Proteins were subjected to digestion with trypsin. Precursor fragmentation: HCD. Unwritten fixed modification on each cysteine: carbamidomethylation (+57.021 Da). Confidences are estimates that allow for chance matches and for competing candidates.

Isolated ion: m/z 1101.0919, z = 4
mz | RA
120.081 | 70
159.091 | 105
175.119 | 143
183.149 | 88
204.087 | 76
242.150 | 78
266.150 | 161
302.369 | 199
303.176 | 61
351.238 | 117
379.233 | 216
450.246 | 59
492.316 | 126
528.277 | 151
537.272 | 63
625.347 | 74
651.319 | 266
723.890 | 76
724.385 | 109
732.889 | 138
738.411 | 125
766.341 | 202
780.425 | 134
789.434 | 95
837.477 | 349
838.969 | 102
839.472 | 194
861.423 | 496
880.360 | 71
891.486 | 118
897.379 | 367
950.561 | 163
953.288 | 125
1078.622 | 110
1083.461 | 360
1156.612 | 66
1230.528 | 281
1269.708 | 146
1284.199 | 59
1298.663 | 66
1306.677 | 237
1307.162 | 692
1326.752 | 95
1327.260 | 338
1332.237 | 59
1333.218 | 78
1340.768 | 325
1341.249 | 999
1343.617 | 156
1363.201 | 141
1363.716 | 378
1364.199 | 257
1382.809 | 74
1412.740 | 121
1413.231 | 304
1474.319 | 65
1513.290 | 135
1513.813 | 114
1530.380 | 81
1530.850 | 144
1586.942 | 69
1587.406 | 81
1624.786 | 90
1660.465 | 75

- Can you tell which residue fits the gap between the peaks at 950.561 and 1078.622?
  The difference is 128.061, which corresponds to glutamine (Q), residue mass 128.059.

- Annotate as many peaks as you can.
  * 175.119 = y1+ +R
* 303.176 = y2+ +Q
* 450.246 = y3+ +F
* 537.272 = y4+ +S
* 651.319 = y5+ +N
* 766.341 = y6+ +D
* 897.379 = y7+ +M
* 1083.461 = y8+ +W
* 1230.528 = y9+ +F
* 1343.617 = y10+ +I
* 1624.786 = y13+ +PAI
* 861.423 = y14++ +P
* 1306.677 = y22++
* 1363.201 = y23++ +L
* 1412.740 = y24++ +V
* 528.277 = b4+
* 738.411 = b6+ +PI
* 837.477 = b7+ +V
* 950.561 = b8+ +L
* 1078.622 = b9+ +Q
* 732.889 = b13++
* 789.434 = b14++ +L
* 838.969 = b15++ +V
* 1284.199 = b23++
* 880.360 = y7-NH3+
* 723.890 = b13-H2O++
* 724.385 = b13-NH3++
* 780.425 = b14-H2O++
* 1332.237 = b24-NH3++
* 242.150 = int(LQ)
* 266.150 = int(PPA)
* 379.233 = int(LPPA)
* 492.316 = int(PPAII)
* 120.081 = imm. F
* 159.091 = imm. W
* 839.472 = b15++ 13C
* 1307.162 = y22++ 13C
* 1363.716 = y23++ 13C
* 1364.199 = y23++ 13C2
* 1413.231 = y24++ 13C

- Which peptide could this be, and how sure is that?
  ERLEPIVLQNGQSLVLPCRPPIGLPPAIIFWMDNSFQR
Conf.: confident, 99%
Not ruled out: nothing close

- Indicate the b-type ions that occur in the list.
  b4, b6, b7, b8, b9, b13, b14, b15 and b23.

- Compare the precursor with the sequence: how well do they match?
  Expected m/z 1101.0895; deviation +2.2 ppm.

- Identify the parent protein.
  Neuronal cell adhesion molecule (Nrcam, Q810U4, Mus musculus), residues 144 to 181.

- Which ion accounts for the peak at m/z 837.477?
  m/z 837.477: b7+, the first 7 residues (ERLEPIV), charge 1+.